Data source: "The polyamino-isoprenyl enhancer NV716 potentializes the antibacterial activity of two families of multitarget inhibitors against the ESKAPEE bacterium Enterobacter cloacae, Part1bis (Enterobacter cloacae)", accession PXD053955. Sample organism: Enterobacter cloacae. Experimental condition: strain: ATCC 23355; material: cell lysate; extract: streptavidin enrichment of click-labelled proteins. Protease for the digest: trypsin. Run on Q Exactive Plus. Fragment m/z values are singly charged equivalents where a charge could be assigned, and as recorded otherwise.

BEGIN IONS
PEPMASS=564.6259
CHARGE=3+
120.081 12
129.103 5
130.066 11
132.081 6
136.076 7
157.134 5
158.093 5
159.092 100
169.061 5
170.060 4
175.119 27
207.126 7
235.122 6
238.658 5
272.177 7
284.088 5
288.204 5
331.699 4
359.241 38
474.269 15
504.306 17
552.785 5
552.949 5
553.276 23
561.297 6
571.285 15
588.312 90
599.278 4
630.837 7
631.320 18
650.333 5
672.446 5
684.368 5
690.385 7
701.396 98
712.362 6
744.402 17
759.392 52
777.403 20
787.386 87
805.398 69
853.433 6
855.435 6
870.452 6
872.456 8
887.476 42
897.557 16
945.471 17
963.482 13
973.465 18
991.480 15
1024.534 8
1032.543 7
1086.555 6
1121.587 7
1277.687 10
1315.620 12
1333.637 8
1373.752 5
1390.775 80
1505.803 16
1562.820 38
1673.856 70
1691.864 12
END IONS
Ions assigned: W immonium = 159.092, y6 = 701.396, y5 = 588.312, b7-H2O = 787.386, y11 = 1390.775, b7 = 805.398, y7 = 887.476, y13 = 1562.820, y3 = 359.241, y1 = 175.119, b5-H2O = 553.276, a7 = 777.403, b8-H2O = 973.465, y12-H2O++ = 744.402, LRPH internal = 504.306, y12 = 1505.803, y4 = 474.269, b5 = 571.285, b8 = 991.480, a8 = 963.482, b11-H2O = 1315.620, precursor = 1691.864, y10 = 1277.687, y8 = 1024.534, b11 = 1333.637, PH-CO internal = 207.126, y10-NH3++ = 630.837, y9 = 1121.587, y7-NH3 = 870.452, PH internal = 235.122, y9++ = 561.297, b9-H2O = 1086.555, b9++ = 552.785, b2-H2O = 169.061, y11-NH3 = 1373.752, b6-H2O = 650.333, y6-NH3 = 684.368, y1-NH3 = 158.093, b3-H2O = 284.088, y2 = 288.204
Best match: EGDLRPHWLNDALR (confidence 99%)
Elemental formula: C74H114N24O22
Calculated mass: 1690.8540 Da
Precursor mass error: +1.1 ppm
Backbone bonds with an ion: 13 of 13
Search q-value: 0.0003
Measured neutral mass: 1690.856 Da
Residues whose order the peaks leave open: none